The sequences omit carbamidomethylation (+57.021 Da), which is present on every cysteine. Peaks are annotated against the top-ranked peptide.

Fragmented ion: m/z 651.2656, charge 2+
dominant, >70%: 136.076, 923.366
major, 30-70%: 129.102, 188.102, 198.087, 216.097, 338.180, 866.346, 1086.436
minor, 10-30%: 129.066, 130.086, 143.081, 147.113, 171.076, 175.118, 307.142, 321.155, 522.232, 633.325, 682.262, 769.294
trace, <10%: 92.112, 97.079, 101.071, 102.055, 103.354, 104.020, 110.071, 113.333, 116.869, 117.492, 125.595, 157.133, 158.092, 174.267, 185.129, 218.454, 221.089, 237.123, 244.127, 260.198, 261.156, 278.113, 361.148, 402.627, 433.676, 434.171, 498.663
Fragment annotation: 147.113 -> y1 +K, 307.142 -> y2 +C, 522.232 -> y4 +SQ, 682.262 -> y5 +C, 769.294 -> y6 +S, 866.346 -> y7 +P, 433.676 -> y7^2, 923.366 -> y8 +G, 1086.436 -> y9 +Y, 216.097 -> b2 +NT, 129.102 -> y1-H2O, 130.086 -> y1-NH3, 198.087 -> b2-H2O, 361.148 -> b3-H2O, 188.102 -> a2, 221.089 -> internal YG, 101.071 -> Imm-Q, 136.076 -> Imm-Y
First choice: NTYGPSCSQCK
Confidence: 99%
Modified residues: only the fixed ones
Formula: C51H80N16O20S2
Theoretical neutral mass: 1300.5176 Da
Cleavages seen: 8 of 10
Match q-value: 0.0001
Protein match: protein disulfide-isomerase (MEDL_13884, A0A8S3QWD7)
Organism: Mytilus edulis

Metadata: Biological source: Mytilus edulis. Sample conditions: material: digestive gland mitochondria; extract: phosphoprotein enrichment; treatment: hypoxia-reoxygenation (10 min anoxia, 15 min reoxygenation). The digestion used trypsin. Spectrometer: Q Exactive.